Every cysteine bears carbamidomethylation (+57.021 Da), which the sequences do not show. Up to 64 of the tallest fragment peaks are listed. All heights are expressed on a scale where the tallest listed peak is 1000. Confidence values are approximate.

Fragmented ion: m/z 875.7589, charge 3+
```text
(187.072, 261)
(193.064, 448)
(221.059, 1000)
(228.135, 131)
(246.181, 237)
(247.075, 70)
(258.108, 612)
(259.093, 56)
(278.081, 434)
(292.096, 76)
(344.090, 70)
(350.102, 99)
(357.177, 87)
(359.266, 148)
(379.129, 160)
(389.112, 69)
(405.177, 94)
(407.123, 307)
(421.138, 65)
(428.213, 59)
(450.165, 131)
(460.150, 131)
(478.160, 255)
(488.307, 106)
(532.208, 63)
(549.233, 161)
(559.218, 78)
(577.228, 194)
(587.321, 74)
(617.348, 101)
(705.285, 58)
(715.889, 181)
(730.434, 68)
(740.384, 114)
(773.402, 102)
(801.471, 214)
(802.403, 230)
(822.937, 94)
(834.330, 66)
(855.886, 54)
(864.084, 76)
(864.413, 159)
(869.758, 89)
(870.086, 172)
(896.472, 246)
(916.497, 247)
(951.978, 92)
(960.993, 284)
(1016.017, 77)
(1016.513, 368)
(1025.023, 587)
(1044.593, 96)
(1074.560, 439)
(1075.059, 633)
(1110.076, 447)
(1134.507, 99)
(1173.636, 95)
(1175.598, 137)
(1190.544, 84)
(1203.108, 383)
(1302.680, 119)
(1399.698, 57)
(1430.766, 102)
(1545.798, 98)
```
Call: GM(+31.99)GEAVQEFVDKEEKDAIEELVK (85%) / none of these (15%)
Mods: dioxidation on M2; Molecular formula: C112H181N27O43S; Precursor mass error: +0.8 ppm; Matched intensity: 91%; Cleavages seen: 20 of 22; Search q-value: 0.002; Organism: Homo sapiens; Precursor neutral mass: 2624.255 Da; Order taken from the database: G1-M2, V22-K23
Annotated peaks: {"b2": 221.059, "y18(2+) isotope": 1075.059, "int. QE": 258.108, "y17(2+)": 1025.023, "a2": 193.064, "y19(2+)": 1110.076, "y18(2+)": 1074.560, "b3": 278.081, "y21(2+)": 1203.108, "y17-NH3(2+)": 1016.513, "b4": 407.123, "y16(2+)": 960.993, "int. GE": 187.072, "b5": 478.160, "y8": 916.497, "y15(2+)": 896.472, "y2": 246.181, "y21(3+)": 802.403, "y7": 801.471, "b6": 577.228, "y12(2+)": 715.889, "precursor-NH3(3+)": 870.086, "a6": 549.233, "a4": 379.129, "y3": 359.266, "a5": 450.165, "b5-H2O": 460.150, "int. VQ": 228.135, "y11": 1302.680, "y4": 488.307, "y13(2+)": 773.402, "y12": 1430.766, "y5": 617.348, "int. M(+31.99)GE": 350.102, "y13": 1545.798, "y9": 1044.593, "y10": 1173.636, "int. QEF": 405.177, "y14(2+)": 822.937, "precursor-H2O(3+)": 869.758, "int. VQE": 357.177, "b21(2+)": 1190.544, "b6-H2O": 559.218, "y17-H2O(2+)": 1016.017, "y10(2+)": 587.321, "b4-H2O": 389.112, "y6": 730.434, "b8": 834.330, "int. M(+31.99)GEA": 421.138, "int. EAVQ": 428.213, "b7": 705.285, "int. EE": 259.093}

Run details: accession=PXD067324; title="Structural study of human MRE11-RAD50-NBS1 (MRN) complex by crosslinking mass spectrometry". Sample species: Homo sapiens. Conditions of this sample: material: purified recombinant MRN complex with ATM and DNA; strain: Expi293F (expression host); treatment: BS3 crosslinking with 80 bp dsDNA, ATP and ATM; extract: in-gel trypsin digest. The protease used was trypsin. Instrument: Orbitrap Exploris 480. Fragment m/z values are singly charged equivalents where a charge could be assigned, and as recorded otherwise.